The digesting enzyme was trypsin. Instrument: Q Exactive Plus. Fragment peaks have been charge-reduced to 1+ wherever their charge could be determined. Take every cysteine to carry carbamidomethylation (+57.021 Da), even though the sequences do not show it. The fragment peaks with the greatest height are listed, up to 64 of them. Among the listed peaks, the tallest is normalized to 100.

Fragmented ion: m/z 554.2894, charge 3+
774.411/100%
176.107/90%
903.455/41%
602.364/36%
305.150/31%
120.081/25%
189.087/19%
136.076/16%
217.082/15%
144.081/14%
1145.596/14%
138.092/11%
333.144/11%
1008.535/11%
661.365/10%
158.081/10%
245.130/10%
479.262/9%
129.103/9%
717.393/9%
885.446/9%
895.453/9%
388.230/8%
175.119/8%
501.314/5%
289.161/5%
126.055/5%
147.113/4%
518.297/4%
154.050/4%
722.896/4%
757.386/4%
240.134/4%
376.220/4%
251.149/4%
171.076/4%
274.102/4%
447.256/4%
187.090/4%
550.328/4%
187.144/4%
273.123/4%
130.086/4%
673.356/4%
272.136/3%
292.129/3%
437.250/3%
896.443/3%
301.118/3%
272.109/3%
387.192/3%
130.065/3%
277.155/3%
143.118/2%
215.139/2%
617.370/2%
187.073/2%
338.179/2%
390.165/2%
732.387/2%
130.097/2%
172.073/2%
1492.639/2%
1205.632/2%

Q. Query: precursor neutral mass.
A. M = (m/z − 1.00728) × 3 = 1659.846 Da.

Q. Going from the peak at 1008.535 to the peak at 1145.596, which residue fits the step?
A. Observed difference: 137.061. Matching residue: histidine (H). Residue mass: 137.059.

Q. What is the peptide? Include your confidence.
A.
1) SEVSLHIYDVAAGTAK - near certain, 99%

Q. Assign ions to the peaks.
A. y1+ 147.113, y4+ 376.220, y5+ 447.256, y6+ 518.297, y7+ 617.370, y8+ 732.387, y9+ 895.453, y10+ 1008.535, y11+ 1145.596, y13++ 673.356, y14++ 722.896, b2+ 217.082, y1-H2O+ 129.103, y1-NH3+ 130.086, a2+ 189.087, Imm-Y 136.076